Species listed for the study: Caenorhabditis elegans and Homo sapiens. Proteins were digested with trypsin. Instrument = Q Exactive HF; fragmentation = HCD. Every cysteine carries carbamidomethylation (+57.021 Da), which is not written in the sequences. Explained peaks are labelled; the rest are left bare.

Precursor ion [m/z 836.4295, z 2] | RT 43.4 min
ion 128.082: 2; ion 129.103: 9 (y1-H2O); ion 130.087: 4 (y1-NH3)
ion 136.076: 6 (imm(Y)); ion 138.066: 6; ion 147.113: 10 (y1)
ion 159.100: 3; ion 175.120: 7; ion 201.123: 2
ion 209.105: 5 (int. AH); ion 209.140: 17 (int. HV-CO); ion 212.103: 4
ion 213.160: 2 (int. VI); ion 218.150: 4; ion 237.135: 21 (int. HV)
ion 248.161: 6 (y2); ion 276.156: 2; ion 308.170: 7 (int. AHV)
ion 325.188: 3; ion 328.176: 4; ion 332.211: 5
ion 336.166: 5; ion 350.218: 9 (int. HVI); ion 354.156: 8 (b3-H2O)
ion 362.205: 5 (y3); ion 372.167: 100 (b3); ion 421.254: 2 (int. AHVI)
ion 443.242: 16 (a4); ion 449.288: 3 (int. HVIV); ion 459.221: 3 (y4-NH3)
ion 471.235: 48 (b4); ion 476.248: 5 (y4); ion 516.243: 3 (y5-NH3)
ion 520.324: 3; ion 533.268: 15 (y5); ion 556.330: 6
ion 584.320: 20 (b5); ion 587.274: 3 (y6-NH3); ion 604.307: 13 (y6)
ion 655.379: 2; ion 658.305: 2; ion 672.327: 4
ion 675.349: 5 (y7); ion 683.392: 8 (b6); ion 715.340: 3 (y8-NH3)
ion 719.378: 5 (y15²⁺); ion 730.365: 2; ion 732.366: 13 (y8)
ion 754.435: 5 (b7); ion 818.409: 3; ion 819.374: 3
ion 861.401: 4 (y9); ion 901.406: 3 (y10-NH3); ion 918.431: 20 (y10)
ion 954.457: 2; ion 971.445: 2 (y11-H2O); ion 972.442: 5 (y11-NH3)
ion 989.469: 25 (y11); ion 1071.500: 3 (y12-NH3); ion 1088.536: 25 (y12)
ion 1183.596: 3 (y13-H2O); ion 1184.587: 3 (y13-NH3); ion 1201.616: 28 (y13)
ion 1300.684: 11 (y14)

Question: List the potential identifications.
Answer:
#1 YAHVIVAGEGAAGNNTK, 99%

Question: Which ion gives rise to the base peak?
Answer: Ion: b3. m/z: 372.167. Corresponds to the first 3 residues (YAH), charge 1+.